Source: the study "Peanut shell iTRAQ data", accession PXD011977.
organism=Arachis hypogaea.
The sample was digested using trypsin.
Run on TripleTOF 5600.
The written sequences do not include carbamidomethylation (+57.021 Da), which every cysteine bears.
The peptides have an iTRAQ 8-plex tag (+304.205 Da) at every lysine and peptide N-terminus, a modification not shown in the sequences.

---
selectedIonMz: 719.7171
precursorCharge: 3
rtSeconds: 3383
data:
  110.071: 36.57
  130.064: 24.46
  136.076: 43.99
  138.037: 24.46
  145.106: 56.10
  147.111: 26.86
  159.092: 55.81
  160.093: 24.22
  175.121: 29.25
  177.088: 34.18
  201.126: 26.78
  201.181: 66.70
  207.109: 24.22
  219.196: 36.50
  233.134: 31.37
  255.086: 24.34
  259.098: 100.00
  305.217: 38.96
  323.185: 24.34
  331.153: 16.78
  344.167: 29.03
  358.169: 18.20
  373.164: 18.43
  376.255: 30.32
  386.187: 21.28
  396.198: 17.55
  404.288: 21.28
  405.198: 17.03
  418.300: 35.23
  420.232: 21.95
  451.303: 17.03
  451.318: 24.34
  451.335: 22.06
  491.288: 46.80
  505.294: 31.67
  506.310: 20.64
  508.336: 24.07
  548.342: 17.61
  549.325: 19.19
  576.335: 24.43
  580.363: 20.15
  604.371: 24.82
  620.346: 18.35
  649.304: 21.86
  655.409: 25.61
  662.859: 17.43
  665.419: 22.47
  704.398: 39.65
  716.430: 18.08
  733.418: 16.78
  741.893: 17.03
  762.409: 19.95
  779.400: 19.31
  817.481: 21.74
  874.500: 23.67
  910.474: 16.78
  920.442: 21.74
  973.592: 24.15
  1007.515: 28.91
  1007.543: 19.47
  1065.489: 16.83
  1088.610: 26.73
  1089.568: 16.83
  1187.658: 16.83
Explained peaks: 177.088 -> y2 | 376.255 -> b1 | 505.294 -> b2 | 576.335 -> b3 | 704.398 -> b4 | 817.481 -> b5 | 874.500 -> b6 | 1088.610 -> b8 | 1187.658 -> b9 | 662.859 -> b10++ | 741.893 -> b12++ | 548.342 -> a3 | 110.071 -> imm H | 305.217 -> intact tag
Sequence: AEAQIGVDVHSALNSALTG
Certainty: secure, 99%
Modified residues: only the fixed ones
Formula: C85[13C]7H153N26[15N]O32
Calculated monoisotopic mass: 2156.1380 Da
Share of listed intensity explained: 22%
Bonds covered: 11 of 18
Residues whose order the peaks leave open: V7-D8, S11-A12, L13-L17, T18-G19